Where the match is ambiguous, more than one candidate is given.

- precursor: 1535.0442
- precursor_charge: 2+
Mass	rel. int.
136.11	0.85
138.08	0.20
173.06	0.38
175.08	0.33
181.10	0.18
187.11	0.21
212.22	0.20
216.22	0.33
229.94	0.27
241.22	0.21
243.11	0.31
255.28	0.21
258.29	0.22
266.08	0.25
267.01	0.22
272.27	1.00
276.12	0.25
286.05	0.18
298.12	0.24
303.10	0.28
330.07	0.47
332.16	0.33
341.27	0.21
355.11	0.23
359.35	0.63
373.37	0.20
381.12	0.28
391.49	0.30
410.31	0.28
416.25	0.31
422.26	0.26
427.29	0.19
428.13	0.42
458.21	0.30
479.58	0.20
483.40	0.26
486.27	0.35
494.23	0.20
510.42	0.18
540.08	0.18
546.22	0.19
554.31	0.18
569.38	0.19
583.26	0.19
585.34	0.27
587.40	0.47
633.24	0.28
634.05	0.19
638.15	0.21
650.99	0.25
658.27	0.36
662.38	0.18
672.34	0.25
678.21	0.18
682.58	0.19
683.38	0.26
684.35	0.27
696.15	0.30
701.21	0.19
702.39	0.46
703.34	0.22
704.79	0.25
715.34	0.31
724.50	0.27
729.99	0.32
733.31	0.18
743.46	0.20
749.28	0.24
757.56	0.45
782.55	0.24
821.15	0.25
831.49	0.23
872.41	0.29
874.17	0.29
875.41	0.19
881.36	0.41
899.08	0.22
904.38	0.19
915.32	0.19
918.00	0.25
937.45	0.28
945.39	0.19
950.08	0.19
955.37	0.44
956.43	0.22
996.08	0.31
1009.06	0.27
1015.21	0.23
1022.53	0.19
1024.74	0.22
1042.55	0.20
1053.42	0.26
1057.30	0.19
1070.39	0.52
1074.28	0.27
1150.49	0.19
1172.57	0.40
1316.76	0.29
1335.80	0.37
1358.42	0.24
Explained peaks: none made
Possible identities: unknown

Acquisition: This sample is of Mus musculus origin. For these measurements the instrument was Orbitrap Fusion Lumos. MS2 resolution: low (0.5 m/z tolerance).